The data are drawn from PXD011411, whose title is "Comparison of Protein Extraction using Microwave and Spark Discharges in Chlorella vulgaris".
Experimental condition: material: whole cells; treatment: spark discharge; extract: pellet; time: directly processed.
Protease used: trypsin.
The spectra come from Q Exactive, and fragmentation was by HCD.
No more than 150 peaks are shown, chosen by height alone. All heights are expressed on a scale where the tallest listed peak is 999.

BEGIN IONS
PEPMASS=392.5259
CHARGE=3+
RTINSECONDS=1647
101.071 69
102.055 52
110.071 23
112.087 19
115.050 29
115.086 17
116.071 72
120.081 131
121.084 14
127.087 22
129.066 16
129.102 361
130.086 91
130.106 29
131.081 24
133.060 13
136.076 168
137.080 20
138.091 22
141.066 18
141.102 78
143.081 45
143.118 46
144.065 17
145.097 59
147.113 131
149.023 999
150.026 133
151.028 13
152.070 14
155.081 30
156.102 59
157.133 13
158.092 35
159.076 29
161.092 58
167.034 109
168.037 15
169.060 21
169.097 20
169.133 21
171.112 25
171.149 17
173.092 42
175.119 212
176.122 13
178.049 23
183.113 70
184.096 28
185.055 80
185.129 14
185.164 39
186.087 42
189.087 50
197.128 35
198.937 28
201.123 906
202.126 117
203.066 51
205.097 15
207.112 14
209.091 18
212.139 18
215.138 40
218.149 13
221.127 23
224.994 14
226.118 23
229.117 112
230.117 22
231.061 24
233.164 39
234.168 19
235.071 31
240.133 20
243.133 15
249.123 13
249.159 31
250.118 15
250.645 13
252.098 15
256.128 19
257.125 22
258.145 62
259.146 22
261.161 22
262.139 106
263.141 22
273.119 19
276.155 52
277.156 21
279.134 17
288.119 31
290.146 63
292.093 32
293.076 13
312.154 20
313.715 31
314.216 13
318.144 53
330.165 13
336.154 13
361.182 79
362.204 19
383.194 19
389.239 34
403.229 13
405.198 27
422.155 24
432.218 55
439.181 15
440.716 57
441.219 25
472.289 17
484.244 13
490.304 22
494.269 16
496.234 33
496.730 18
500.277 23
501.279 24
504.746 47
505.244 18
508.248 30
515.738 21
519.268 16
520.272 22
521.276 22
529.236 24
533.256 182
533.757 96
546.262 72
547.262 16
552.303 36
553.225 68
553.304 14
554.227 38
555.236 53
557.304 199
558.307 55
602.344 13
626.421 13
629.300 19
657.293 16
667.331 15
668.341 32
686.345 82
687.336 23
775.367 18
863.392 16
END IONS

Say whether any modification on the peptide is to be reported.
Modifications to report: none.

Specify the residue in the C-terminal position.
Arginine (R).

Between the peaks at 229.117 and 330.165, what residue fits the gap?
The two peaks differ by 101.048; this matches threonine (T), residue mass 101.048.

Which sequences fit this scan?
DITATQNAADR
Confidence in the match: firm, 99%

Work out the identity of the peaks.
201.123 a2, 175.119 y1, 202.126 a2 13C, 229.117 b2, 361.182 y3, 546.262 y5, 101.071 immonium Q, 290.146 y2, 432.218 y4, 158.092 y1-17, 529.236 y5-17, 257.125 internal NAA, 312.154 b3-18, 383.194 b4-18, 273.119 y2-17, 112.087 immonium R-17, 775.367 y7, 547.262 y5 13C, 657.293 y6-17, 330.165 b3, 176.122 y1 13C, 484.244 b5-18

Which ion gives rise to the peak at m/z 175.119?
The peak at m/z 175.119 comes from y1, that is, the last residue (R), charge 1+.

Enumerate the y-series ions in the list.
y1, y2, y3, y4, y5 and y7.

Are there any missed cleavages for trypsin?
The peptide contains none.

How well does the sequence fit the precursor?
With a calculated m/z of 392.5266, the error comes to -1.7 ppm.